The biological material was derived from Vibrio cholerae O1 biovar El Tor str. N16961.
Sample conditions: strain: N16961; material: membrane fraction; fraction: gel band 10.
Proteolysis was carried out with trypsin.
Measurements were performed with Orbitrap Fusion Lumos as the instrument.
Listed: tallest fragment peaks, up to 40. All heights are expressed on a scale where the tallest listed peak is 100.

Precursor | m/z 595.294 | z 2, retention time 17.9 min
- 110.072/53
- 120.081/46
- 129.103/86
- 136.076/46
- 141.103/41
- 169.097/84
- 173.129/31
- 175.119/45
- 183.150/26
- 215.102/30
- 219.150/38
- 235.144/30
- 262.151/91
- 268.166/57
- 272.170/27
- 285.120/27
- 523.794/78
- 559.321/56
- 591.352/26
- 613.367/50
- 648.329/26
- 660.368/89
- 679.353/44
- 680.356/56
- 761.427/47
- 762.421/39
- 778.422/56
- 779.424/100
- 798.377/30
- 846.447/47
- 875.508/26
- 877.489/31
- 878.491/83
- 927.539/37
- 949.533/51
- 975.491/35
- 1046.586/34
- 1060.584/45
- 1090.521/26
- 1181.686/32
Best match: VDEWTSTVPR
Confidence in the match: high
Calculated mass: 1188.5775 Da
Intensity explained: 19%
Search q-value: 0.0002
Taxon: Vibrio cholerae
Fragment assignments: 175.119 (y_1), 215.102 (b_2), 272.170 (y_2), 559.321 (y_5), 660.368 (y_6), 846.447 (y_7), 975.491 (y_8), 1090.521 (y_9)